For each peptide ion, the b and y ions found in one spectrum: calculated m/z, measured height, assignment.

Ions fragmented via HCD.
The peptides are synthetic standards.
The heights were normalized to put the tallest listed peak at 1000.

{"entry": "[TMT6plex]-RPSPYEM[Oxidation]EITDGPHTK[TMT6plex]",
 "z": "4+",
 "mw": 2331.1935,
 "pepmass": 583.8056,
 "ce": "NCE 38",
 "msms": {"285.682": [50, "b3++"], "307.695": [390, "y3++"], "356.221": [140, "y4++"], "376.276": [420, "y1"], "384.732": [870, "y5++"], "386.271": [70, "b1"], "415.740": [90, "b5++"], "442.245": [70, "y6++"], "477.323": [1000, "y2"], "480.261": [280, "b6++"], "492.769": [110, "y7++"], "549.311": [60, "y8++"], "553.779": [100, "b7++"], "570.356": [30, "b3"], "614.382": [290, "y3"], "618.300": [300, "b8++"], "619.300": [70, "b14+++"], "674.842": [90, "b9++"], "711.435": [50, "y4"], "725.366": [60, "b10++"], "751.872": [220, "y11++"], "768.457": [80, "y5"], "782.879": [260, "b11++"], "811.390": [140, "b12++"], "959.515": [70, "b6"], "984.531": [30, "y7"]}}

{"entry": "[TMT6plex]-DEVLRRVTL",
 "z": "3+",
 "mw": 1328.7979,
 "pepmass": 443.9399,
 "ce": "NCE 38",
 "msms": {"132.102": [150, "y1"], "233.150": [100, "y2"], "345.197": [500, "b1"], "421.750": [80, "b5++"], "428.790": [170, "y7++"], "474.240": [1000, "b2"], "488.319": [90, "y4"], "493.311": [250, "y8++"], "499.801": [50, "b6++"], "573.308": [320, "b3"], "686.392": [40, "b4"]}}

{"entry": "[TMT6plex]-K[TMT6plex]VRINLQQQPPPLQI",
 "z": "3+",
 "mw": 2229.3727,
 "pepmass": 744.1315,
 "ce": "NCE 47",
 "msms": {"132.102": [130, "y1"], "260.160": [80, "y2"], "294.218": [50, "b1++"], "421.802": [90, "b3++"], "470.297": [50, "y4"], "478.344": [30, "b4++"], "535.366": [230, "b5++"], "567.350": [280, "y5"], "587.428": [150, "b1"], "591.908": [290, "b6++"], "655.937": [1000, "b7++"], "686.497": [30, "b2"], "719.967": [690, "b8++"], "783.996": [400, "b9++"], "832.522": [30, "b10++"], "842.598": [20, "b3"], "1069.725": [30, "b5"], "1182.809": [40, "b6"], "1310.867": [70, "b7"], "1438.926": [50, "b8"]}}

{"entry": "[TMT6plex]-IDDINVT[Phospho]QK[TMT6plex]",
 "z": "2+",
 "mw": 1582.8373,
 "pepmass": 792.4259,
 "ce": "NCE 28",
 "msms": {"343.254": [320, "b1"], "376.276": [910, "y1"], "458.281": [600, "b2"], "504.334": [1000, "y2"], "573.308": [990, "b3"], "685.348": [70, "y3"], "686.392": [280, "b4"], "784.417": [230, "y4"], "800.435": [690, "b5"], "898.460": [70, "y5"], "899.504": [240, "b6"], "1011.544": [170, "y6"], "1126.571": [110, "y7"], "1241.598": [60, "y8"]}}

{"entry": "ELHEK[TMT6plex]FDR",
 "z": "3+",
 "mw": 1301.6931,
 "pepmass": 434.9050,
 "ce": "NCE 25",
 "msms": {"175.119": [239, "y1"], "243.134": [30, "b2"], "290.146": [30, "y2"], "380.193": [119, "b3"], "397.740": [388, "y4++"], "433.750": [45, "b5++"], "437.214": [149, "y3"], "462.261": [1000, "y5++"], "509.235": [15, "b4"], "530.790": [985, "y6++"], "564.798": [90, "b7++"], "587.333": [45, "y7++"]}}

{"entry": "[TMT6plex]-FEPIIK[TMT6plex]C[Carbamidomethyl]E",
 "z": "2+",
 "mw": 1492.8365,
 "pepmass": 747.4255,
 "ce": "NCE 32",
 "msms": {"308.091": [20, "y2"], "377.239": [400, "b1"], "494.789": [30, "y6++"], "506.281": [1000, "b2"], "593.884": [320, "b6++"], "603.334": [30, "b3"], "665.349": [280, "y3"], "673.899": [180, "b7++"], "716.418": [160, "b4"], "778.433": [150, "y4"], "829.502": [130, "b5"], "891.517": [20, "y5"], "988.570": [610, "y6"], "1117.612": [140, "y7"]}}